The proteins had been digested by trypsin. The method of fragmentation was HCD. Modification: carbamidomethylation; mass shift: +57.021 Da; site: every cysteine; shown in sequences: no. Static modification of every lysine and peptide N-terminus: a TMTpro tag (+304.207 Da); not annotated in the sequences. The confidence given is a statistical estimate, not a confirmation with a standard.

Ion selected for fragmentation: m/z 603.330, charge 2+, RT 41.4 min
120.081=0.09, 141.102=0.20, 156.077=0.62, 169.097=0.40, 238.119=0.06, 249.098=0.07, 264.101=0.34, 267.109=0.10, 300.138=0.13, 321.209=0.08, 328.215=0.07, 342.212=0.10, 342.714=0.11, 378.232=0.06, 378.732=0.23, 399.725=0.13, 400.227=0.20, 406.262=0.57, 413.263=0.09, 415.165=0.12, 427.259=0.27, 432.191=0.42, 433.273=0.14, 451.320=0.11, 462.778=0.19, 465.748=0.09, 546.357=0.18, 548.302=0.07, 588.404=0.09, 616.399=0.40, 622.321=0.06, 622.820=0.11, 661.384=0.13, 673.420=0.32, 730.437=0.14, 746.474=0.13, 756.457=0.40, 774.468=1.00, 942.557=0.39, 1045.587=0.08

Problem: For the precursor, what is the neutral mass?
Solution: 1204.645 Da, i.e. (m/z − 1.00728) × 2.

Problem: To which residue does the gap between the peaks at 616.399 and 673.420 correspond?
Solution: The interval measures 57.021 and matches glycine (G), residue mass 57.021.

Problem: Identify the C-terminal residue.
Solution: Asparagine, written N.

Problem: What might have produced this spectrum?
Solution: {"TPIGTPAMN": "98%"}

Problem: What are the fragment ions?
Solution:
264.10 y(2)
432.19 y(4)
406.26 b(1)
616.40 b(3)
673.42 b(4)
774.47 b(5)
942.56 b(7)
415.17 y(4)-NH3
756.46 b(5)-H2O
588.40 a(3)
746.47 a(5)
141.10 internal-PA-CO
169.10 internal-PA
300.14 internal-PAM

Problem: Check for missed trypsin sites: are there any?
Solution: The peptide contains none.

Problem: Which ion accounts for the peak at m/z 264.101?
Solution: m/z 264.101 is assigned as y(2), that is, the last 2 residues (MN), charge 1+.

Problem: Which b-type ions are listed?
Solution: b1, b3, b4, b5 and b7.